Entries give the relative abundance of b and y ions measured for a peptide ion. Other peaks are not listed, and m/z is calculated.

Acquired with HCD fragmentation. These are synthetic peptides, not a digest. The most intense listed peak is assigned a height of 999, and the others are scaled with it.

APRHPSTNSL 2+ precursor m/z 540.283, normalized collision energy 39
110.07 [30] = H immonium
132.10 [130] = y1
169.10 [30] = b2
219.13 [220] = y2
280.16 [50] = b5 2+
323.67 [200] = b6 2+
325.20 [480] = b3
333.18 [40] = y3
374.20 [70] = b7 2+
431.22 [140] = b8 2+
462.26 [999] = b4
474.74 [70] = b9 2+
559.31 [40] = b5
646.34 [110] = b6
747.39 [90] = b7
861.43 [170] = b8
911.47 [40] = y8
948.46 [40] = b9

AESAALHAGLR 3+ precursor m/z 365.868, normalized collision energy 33
175.12 [320] = y1
201.09 [270] = b2
277.16 [849] = y5 2+
288.12 [50] = b3
288.20 [30] = y2
333.71 [160] = y6 2+
345.22 [310] = y3
359.16 [20] = b4
369.22 [150] = y7 2+
404.74 [90] = y8 2+
416.26 [999] = y4
448.26 [80] = y9 2+
553.32 [939] = y5
666.40 [280] = y6
737.44 [260] = y7
808.48 [50] = y8

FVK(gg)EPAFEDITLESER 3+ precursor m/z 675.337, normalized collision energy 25
175.12 [40] = y1
247.14 [120] = b2
304.16 [20] = y2
317.16 [20] = y5 2+
367.69 [50] = y6 2+
391.19 [150] = y3
424.23 [30] = y7 2+
467.25 [70] = b7 2+
489.28 [80] = b3
520.24 [440] = y4
531.77 [50] = b8 2+
546.26 [10] = y9 2+
589.28 [260] = b9 2+
618.32 [120] = b4
619.80 [20] = y10 2+
633.32 [460] = y5
645.82 [50] = b10 2+
696.35 [90] = b11 2+
703.84 [50] = y12 2+
734.37 [999] = y6
752.89 [10] = b12 2+
786.41 [170] = b6
817.41 [20] = b13 2+
889.43 [100] = y14 2+
933.48 [110] = b7
938.97 [10] = y15 2+
962.48 [270] = y8
1062.53 [60] = b8
1091.52 [100] = y9
1177.55 [350] = b9
1238.59 [30] = y10
1290.64 [50] = b10
1406.68 [30] = y12